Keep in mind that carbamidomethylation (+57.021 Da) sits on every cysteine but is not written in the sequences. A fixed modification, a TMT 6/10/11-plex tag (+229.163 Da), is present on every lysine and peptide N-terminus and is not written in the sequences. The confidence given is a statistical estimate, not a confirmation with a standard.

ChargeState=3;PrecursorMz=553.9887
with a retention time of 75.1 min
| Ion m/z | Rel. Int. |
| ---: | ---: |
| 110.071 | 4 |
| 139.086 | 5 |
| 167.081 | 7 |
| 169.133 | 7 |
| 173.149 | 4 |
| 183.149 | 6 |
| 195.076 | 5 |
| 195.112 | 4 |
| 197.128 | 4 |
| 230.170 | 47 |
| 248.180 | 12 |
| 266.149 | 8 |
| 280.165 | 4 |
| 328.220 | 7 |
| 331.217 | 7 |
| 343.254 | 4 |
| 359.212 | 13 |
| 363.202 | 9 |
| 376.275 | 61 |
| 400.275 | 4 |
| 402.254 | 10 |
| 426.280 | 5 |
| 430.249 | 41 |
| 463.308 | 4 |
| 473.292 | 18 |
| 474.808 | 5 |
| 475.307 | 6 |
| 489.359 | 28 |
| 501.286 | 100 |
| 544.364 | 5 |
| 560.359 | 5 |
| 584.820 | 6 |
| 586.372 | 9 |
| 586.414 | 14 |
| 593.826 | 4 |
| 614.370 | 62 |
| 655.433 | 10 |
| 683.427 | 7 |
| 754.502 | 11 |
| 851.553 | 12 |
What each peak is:
m/z 376.275: y1 +K
m/z 489.359: y2 +L
m/z 586.414: y3 +P
m/z 359.212: b1 +E
m/z 430.249: b2 +A
m/z 501.286: b3 +A
m/z 614.370: b4 +L
m/z 655.433: y4-H3PO4
m/z 328.220: y4-H3PO4++
m/z 754.502: y5-H3PO4
m/z 851.553: y6-H3PO4
m/z 426.280: y6-H3PO4++
m/z 474.808: y7-H3PO4++
m/z 331.217: a1
m/z 402.254: a2
m/z 473.292: a3
m/z 586.372: a4
m/z 169.133: internal PV-CO
m/z 195.112: internal PP
m/z 197.128: internal PV
m/z 230.170: cleaved tag
ID: EAALPPVS[Phospho]PLK (confidence 99%)
Formula: C68[13C]8H129N14[15N]2O22P
Mass error: +1.7 ppm
Bonds covered: 7 of 10
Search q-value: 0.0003
Source protein: Eukaryotic translation initiation factor 4 gamma 1 (EIF4G1, Q04637)
Neutral mass: 1658.944 Da
Order not shown by the fragments: P5-S8

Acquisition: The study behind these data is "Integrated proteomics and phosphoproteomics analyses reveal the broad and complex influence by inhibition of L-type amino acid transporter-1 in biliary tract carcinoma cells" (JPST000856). Sampled organism(s): Homo sapiens. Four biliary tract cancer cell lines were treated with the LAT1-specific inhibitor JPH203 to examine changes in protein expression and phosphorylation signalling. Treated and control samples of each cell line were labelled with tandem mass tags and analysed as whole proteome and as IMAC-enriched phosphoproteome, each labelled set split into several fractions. Conditions of this sample: strain: HuCCT1; material: biliary tract cancer cells; extract: IMAC phosphopeptide enrichment. The digest was prepared with trypsin. Source instrument: Q Exactive.